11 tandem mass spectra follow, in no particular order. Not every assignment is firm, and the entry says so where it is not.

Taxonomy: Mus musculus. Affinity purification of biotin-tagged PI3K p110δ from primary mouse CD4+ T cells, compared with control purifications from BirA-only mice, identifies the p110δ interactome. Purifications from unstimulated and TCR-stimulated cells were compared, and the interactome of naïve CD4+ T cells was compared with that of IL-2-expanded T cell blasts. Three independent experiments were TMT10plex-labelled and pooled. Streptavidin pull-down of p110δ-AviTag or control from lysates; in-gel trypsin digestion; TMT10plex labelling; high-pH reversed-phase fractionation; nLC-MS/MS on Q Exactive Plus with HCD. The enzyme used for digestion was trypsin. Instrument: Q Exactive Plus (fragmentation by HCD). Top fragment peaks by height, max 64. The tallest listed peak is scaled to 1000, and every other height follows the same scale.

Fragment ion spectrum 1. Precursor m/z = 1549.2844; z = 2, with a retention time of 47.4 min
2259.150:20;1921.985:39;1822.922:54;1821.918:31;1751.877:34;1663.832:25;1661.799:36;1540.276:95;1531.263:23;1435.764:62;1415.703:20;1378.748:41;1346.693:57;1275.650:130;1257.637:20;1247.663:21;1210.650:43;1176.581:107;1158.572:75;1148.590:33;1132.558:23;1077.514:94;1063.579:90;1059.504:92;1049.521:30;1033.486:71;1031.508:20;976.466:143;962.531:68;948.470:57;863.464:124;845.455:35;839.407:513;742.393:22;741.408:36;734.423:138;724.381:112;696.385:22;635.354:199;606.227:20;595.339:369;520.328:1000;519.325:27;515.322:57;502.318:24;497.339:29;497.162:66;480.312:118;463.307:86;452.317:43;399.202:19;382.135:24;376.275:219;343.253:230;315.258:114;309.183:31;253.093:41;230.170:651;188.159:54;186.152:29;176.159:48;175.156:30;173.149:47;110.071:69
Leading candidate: [TMT6plex]-LHDEDHTVVASNNGPAFTVEVDGSK[TMT6plex] with an M+1 precursor, 95%
Modifications: a TMT 6/10/11-plex tag on the N-terminus and a TMT 6/10/11-plex tag on K25 | Calculated mass: 3095.5566 Da | Bonds covered: 22 of 24 | Protein match: Propionyl-CoA carboxylase alpha chain, mitochondrial (Pcca, Q91ZA3)
Fragment matches:
520.328 y3
230.170 tag ion
839.407 b5
595.339 b3
343.253 b1
376.275 y1
635.354 y4
976.466 b6
734.423 y5
1275.650 b9
863.464 y6
480.312 b2
315.258 a1
724.381 b4
1176.581 b8
1540.276 prec-NH3^2
1077.514 b7
1059.504 b7-H2O
1063.579 y8
463.307 y2
1158.572 b8-H2O
110.071 H immonium
962.531 y7
497.162 HDED internal
1435.764 y12
1346.693 b10
948.470 a6
1822.922 y16 M+1
1210.650 y9
452.317 a2
253.093 HD internal
1378.748 y11
1661.799 b13
845.455 y6-H2O
1148.590 a8
1821.918 y16
1049.521 a7
1663.832 y14
382.135 HDE internal
502.318 y3-H2O
696.385 a4
1247.663 a9
1257.637 b9-H2O
1415.703 b11-H2O

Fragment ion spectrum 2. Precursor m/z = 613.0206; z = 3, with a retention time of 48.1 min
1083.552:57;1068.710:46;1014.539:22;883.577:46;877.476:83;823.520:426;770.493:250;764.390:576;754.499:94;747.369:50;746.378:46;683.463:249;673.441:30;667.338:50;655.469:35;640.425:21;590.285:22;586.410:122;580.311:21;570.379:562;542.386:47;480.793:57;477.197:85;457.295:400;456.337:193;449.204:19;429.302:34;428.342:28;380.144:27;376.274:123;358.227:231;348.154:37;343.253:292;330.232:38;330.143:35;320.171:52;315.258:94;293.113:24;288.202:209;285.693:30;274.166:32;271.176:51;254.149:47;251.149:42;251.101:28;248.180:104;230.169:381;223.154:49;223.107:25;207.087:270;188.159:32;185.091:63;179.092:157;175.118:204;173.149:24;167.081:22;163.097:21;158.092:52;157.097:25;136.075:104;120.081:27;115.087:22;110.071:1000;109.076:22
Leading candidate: [TMT6plex]-QVLIAS[Dehydrated]HLPSYELR, 90%
Modifications: a TMT 6/10/11-plex tag on the N-terminus and dehydration on S6 | Calculated mass: 1836.0461 Da | Bonds covered: 12 of 13
Fragment matches:
110.071 H immonium
764.390 y6
570.379 b3
823.520 b6
457.295 b2
230.169 tag ion
207.087 S[Dehydrated]H internal
683.463 b4
358.227 b1
288.202 y2
175.118 y1
179.092 S[Dehydrated]H-CO internal
136.075 Y immonium
754.499 b5
477.197 PSYE internal
877.476 y7
185.091 PS internal
1083.552 y9
480.793 b7^2
158.092 y1-NH3
320.171 S[Dehydrated]HL internal
271.176 y2-NH3
667.338 y5
747.369 y6-NH3
223.154 HL-CO internal
542.386 a3
254.149 IAS[Dehydrated] internal
746.378 y6-H2O
251.149 HL internal
330.232 a1
348.154 PSY internal
655.469 a4
330.143 PSY-H2O internal
429.302 a2
251.101 SY internal
380.144 SYE internal
223.107 SY-CO internal
157.097 PS-CO internal
293.113 YE internal
1014.539 y8
167.081 PS-H2O internal
580.311 y4

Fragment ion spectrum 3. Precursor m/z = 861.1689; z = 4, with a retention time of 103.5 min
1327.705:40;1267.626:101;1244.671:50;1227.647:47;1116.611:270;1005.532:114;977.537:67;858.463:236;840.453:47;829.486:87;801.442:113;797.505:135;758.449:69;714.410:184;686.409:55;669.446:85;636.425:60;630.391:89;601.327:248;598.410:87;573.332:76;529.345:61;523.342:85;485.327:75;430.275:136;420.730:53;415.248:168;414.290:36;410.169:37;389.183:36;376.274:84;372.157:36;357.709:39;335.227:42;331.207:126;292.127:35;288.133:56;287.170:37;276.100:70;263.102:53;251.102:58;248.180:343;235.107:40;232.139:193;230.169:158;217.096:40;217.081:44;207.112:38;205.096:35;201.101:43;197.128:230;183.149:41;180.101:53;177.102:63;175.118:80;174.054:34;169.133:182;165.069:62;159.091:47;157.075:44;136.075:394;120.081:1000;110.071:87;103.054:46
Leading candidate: [TMT6plex]-GQWLSGFFDYGSFSEIM[Oxidation]QPW[Trp->Kynurenin]AQTVVVGR, 90%
Modifications: a TMT 6/10/11-plex tag on the N-terminus, oxidation on M17 and oxidation to kynurenine on W20 | Calculated mass: 3440.6703 Da | Bonds covered: 17 of 27 | Protein match: Acetyl-CoA carboxylase 1 (Acaca, Q5SWU9)
Fragment matches:
120.081 F immonium
136.075 Y immonium
1116.611 y10
601.327 b3
858.463 b6
232.139 y2
714.410 b4
415.248 b2
230.169 tag ion
430.275 y4
331.207 y3
1005.532 b7
801.442 b5
1267.626 b9
630.391 y6
829.486 y8
175.118 y1
573.332 a3
276.100 M[Oxidation]Q internal
758.449 y7
977.537 a7
177.102 GF-CO internal
529.345 y5
288.133 PW[Trp->Kynurenin] internal
263.102 FD internal
1244.671 y11
1227.647 y11-NH3
159.091 W immonium
840.453 b6-H2O
217.081 SE internal
1327.705 y12-CH4SO
217.096 SF-H2O internal
235.107 SF internal
207.112 SF-CO internal
410.169 FFD internal
389.183 IM[Oxidation]Q internal
292.127 SGF internal
205.096 GF internal

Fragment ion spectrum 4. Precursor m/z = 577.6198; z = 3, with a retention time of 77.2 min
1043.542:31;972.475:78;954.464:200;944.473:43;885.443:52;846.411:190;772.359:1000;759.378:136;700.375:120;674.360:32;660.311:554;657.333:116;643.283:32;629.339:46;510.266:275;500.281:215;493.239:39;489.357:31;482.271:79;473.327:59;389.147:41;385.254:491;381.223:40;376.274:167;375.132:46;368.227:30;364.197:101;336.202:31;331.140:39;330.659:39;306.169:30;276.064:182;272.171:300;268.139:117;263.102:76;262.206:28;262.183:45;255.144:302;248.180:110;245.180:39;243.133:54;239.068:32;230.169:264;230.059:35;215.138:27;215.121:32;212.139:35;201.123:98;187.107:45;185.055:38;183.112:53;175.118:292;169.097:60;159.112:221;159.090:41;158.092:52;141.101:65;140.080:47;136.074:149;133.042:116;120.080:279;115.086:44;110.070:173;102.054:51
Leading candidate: [TMT6plex]-LEFDISVC[Carbamidomethyl]DLPR plus a potassium ion in place of a proton (+37.956 Da), site not determined, 90%
Fragment matches:
660.311 y5
385.254 y3
255.144 y2-NH3
272.171 y2
175.118 y1
120.080 F immonium
230.169 tag ion
159.112 SV-CO internal
500.281 y4
846.411 y7
276.064 C[Carbamidomethyl]D internal
759.378 y6
133.042 C(cam) immonium
201.123 IS internal
482.271 y4-H2O
263.102 FD internal
169.097 SV-H2O internal
183.112 IS-H2O internal
158.092 y1-NH3
375.132 VC[Carbamidomethyl]D internal
187.107 SV internal
389.147 C[Carbamidomethyl]DL internal
330.659 y5^2
643.283 y5-NH3
368.227 y3-NH3

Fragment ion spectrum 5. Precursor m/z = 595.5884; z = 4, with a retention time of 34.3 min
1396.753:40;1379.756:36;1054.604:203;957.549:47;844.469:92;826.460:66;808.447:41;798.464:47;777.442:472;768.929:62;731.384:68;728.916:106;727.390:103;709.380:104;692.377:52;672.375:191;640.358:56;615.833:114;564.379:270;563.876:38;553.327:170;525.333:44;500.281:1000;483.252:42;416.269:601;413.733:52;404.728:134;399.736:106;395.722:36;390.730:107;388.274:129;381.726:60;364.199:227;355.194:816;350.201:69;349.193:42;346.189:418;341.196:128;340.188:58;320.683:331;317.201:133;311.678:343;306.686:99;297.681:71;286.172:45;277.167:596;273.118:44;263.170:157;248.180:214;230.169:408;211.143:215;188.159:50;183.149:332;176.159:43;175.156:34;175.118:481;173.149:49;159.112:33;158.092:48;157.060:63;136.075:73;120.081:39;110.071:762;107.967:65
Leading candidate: [TMT6plex]-SVHSSVPLLNSK[TMT6plex]D[Carbamidomethyl]PIDR, 70%; alternatively something unlisted, 30%
Fragment matches:
500.281 y4
355.194 b5-H2O^2
110.071 H immonium
416.269 b2
277.167 b3^2
175.118 y1
777.442 y11^2
230.169 tag ion
311.678 b4-H2O^2
183.149 PL-CO internal
320.683 b4^2
364.199 b5^2
211.143 PL internal
672.375 y9^2
553.327 b3
404.728 b6-H2O^2
317.201 b1
388.274 a2
615.833 y8^2
728.916 y10^2
709.380 b5-H2O
727.390 b5
731.384 NSK[TMT6plex]D[Carbamidomethyl] internal
826.460 b6
768.929 y11-NH3^2
640.358 b4
413.733 b6^2
158.092 y1-NH3
798.464 a6
273.118 y2-NH3
525.333 a3
483.252 y4-NH3
808.447 b6-H2O

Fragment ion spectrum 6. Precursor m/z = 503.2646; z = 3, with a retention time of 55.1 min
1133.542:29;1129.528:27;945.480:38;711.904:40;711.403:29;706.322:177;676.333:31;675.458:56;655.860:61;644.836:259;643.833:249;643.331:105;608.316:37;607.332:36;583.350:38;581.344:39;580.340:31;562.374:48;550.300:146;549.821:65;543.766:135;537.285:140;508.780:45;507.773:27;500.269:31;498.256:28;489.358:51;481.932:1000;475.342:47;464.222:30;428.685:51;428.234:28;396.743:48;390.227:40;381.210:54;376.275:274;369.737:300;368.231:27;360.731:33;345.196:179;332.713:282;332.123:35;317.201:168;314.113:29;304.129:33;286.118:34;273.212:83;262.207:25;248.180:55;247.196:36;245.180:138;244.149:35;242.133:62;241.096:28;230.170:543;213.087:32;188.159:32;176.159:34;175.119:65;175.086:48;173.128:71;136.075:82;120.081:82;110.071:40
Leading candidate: no peptide assigned

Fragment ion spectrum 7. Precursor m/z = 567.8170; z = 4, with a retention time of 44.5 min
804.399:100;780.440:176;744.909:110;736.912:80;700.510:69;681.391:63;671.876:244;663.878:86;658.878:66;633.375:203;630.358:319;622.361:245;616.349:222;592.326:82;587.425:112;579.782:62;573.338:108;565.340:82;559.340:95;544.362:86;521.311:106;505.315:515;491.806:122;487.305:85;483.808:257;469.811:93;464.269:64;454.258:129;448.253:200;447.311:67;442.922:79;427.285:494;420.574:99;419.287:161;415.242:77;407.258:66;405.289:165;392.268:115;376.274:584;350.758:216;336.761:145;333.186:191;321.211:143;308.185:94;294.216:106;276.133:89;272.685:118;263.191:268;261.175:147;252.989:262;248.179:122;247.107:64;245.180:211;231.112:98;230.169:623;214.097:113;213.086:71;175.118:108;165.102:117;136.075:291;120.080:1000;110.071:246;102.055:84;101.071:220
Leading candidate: [TMT6plex]-K[TMT6plex]LH[Oxidation]EYNTQFQEK[TMT6plex], 70%; alternatively something unlisted, 30%
Fragment matches:
120.080 F immonium
230.169 tag ion
376.274 y1
505.315 y2
427.285 b3^2
630.358 b6^2
136.075 Y immonium
110.071 H immonium
671.876 b7-H2O^2
616.349 y3-NH3
101.071 Q immonium
350.758 b2^2
633.375 y3
780.440 y4
454.258 b7^3
491.806 b4^2
587.425 b1
744.909 b8^2
573.338 b5^2
294.216 b1^2
420.574 b6^3
308.185 y3-H2O^2
276.133 QF internal
487.305 y2-H2O
102.055 E immonium
700.510 b2

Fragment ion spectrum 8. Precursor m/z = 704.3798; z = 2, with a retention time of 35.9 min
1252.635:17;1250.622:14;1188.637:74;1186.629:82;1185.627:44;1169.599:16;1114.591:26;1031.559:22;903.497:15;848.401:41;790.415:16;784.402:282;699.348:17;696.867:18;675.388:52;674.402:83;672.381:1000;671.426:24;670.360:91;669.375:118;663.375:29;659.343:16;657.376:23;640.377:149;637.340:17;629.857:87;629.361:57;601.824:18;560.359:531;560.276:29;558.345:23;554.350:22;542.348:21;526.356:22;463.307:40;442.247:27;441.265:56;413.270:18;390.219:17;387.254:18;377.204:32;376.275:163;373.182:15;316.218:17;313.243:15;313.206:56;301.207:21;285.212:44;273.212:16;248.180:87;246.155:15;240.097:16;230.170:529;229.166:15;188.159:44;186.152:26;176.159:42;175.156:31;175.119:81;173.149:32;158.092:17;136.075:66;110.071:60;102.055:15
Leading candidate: [TMT6plex]-M[Oxidation]QLDN[Deamidated]PSK[TMT6plex], 98%
Modifications: a TMT 6/10/11-plex tag on the N-terminus, oxidation on M1, deamidation on N5 and a TMT 6/10/11-plex tag on K8 | Calculated mass: 1406.7481 Da | Bonds covered: 7 of 7 | Protein match: Acetyl-CoA carboxylase 1 (Acaca, Q5SWU9)
Fragment matches:
672.381 prec-CH4SO^2
560.359 y3
230.170 tag ion
784.402 b5-CH4SO
376.275 y1
669.375 b4-CH4SO
441.265 b2-CH4SO
675.388 y4
848.401 b5
463.307 y2
377.204 b1
657.376 y4-H2O
554.350 b3-CH4SO
1031.559 y7
542.348 y3-H2O
790.415 y5
903.497 y6

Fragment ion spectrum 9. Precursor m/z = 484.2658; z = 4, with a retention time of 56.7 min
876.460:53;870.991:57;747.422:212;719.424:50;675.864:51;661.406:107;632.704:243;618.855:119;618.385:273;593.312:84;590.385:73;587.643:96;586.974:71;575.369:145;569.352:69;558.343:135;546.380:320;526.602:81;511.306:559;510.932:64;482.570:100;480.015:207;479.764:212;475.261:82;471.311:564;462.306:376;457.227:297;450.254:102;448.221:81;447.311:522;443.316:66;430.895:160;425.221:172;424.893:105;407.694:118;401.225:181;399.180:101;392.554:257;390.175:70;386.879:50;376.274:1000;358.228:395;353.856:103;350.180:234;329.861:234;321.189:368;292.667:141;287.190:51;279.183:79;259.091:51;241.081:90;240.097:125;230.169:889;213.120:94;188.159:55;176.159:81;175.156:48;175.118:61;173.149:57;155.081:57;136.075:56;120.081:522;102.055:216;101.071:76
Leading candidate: [TMT6plex]-GYVK[TMT6plex]DVDDGLK[TMT6plex], carrying a calcium ion in place of two protons (+37.947 Da) at an undetermined site, 90%
Protein match: Acetyl-CoA carboxylase 1 (Acaca, Q5SWU9)
Fragment matches:
376.274 y1
230.169 tag ion
511.306 b5^2
546.380 y3
457.227 y6^2
350.180 y4^2
479.764 prec-H2O^4
480.015 prec-NH3^4
407.694 y5^2
450.254 b2
399.180 y5-NH3^2
448.221 y6-H2O^2
136.075 Y immonium
287.190 b1

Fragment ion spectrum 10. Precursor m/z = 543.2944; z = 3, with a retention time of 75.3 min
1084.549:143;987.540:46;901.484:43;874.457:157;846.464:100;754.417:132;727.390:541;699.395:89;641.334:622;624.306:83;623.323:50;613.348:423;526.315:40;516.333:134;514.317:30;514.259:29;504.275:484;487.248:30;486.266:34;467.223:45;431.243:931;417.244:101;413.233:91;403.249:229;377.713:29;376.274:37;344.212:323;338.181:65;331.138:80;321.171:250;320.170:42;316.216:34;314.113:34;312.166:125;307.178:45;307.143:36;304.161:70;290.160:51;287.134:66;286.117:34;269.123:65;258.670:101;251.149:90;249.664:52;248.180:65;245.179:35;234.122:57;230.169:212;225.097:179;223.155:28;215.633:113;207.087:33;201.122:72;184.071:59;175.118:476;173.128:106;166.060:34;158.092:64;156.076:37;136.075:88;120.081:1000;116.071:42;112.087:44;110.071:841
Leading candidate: [TMT6plex]-NSIS[Dehydrated]NFLHSLER, 90%
Modifications: a TMT 6/10/11-plex tag on the N-terminus and dehydration on S4 | Calculated mass: 1626.8681 Da | Bonds covered: 11 of 11 | Protein match: Acetyl-CoA carboxylase 1 (Acaca, Q5SWU9)
Fragment matches:
120.081 F immonium
431.243 b2
110.071 H immonium
641.334 y5
727.390 b5
504.275 y4
175.118 y1
613.348 b4
344.212 b1
321.171 y5^2
403.249 a2
230.169 tag ion
225.097 HS internal
874.457 b6
1084.549 y9
516.333 a3
754.417 y6
312.166 y5-H2O^2
173.128 SI-CO internal
417.244 y3
846.464 a6
413.233 b2-H2O
251.149 LH internal
699.395 a5
624.306 y5-NH3
331.138 S[Dehydrated]NF internal
201.122 SI internal
304.161 y2
287.134 y2-NH3
338.181 LHS internal
158.092 y1-NH3
184.071 S[Dehydrated]N internal
623.323 y5-H2O
987.540 b7
467.223 HSLE internal
112.087 R-NH3 immonium
901.484 y7
320.170 LHS-H2O internal
526.315 b3-H2O
156.076 S[Dehydrated]N-CO internal
166.060 S[Dehydrated]N-H2O internal
316.216 a1
486.266 y4-H2O
207.087 HS-H2O internal
487.248 y4-NH3
377.713 y6^2
223.155 LH-CO internal

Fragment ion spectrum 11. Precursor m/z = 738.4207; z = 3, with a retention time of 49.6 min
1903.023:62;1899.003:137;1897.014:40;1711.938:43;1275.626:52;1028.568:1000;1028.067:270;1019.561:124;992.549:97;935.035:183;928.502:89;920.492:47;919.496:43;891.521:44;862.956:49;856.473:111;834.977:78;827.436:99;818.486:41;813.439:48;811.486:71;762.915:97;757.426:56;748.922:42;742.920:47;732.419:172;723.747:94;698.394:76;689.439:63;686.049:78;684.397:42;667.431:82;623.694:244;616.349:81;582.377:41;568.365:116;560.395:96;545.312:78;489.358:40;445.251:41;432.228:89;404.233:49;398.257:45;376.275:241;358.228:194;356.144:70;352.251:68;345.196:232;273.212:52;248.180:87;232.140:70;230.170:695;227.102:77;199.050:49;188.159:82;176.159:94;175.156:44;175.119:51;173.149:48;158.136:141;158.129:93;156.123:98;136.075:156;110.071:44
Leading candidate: [TMT6plex]-DSLALGK[TMT6plex]TEEEALK[TMT6plex], carrying a sodium ion in place of a proton (+21.982 Da) at an undetermined site, 90%
Fragment matches:
230.170 tag ion
623.694 y13^3
376.275 y1
345.196 b1
935.035 y13^2
732.419 prec-H2O^3
827.436 b11^2
762.915 b10^2
560.395 y3
432.228 b2
616.349 b4
545.312 b3
834.977 y11^2
698.394 b9^2
689.439 y4
862.956 b12^2
404.233 a2
742.920 y9^2
891.521 y12^2
919.496 b13^2
818.486 y5
489.358 y2